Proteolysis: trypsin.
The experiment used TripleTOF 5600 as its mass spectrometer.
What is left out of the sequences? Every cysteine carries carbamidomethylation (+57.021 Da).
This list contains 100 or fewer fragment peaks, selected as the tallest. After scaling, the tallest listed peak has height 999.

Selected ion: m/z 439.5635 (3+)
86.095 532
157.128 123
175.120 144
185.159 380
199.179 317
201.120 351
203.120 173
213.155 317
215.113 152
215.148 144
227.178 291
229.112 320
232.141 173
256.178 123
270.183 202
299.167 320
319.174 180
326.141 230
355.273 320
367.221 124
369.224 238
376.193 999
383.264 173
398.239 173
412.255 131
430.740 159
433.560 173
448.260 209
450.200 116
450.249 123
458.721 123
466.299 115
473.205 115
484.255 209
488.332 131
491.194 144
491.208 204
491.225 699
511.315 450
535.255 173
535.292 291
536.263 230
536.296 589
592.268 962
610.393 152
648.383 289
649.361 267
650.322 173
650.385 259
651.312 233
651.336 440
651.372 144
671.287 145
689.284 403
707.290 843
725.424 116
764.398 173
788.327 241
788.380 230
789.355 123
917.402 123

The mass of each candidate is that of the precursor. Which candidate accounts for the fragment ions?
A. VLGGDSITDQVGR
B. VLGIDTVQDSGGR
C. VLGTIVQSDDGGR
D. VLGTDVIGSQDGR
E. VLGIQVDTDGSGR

Answer E: VLGIQVDTDGSGR. Counting the matched b and y ions gives 3 for A, 6 for B, 3 for C, 3 for D and 12 for E.

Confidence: confident, 99%
Peak assignments: 86.095 Imm-L/I | 175.120 y1 | 215.113 y2-NH3 | 232.141 y2 | 270.183 b3 | 319.174 y3 | 355.273 a4 | 376.193 y4 | 383.264 b4 | 398.239 int(GIQV) | 412.255 int(LGIQ) | 433.560 parent-H2O(3+) | 473.205 y5-H2O | 491.225 y5 | 511.315 b5 | 592.268 y6 | 610.393 b6 | 689.284 y7-H2O | 707.290 y7 | 725.424 b7 | 917.402 y9-NH3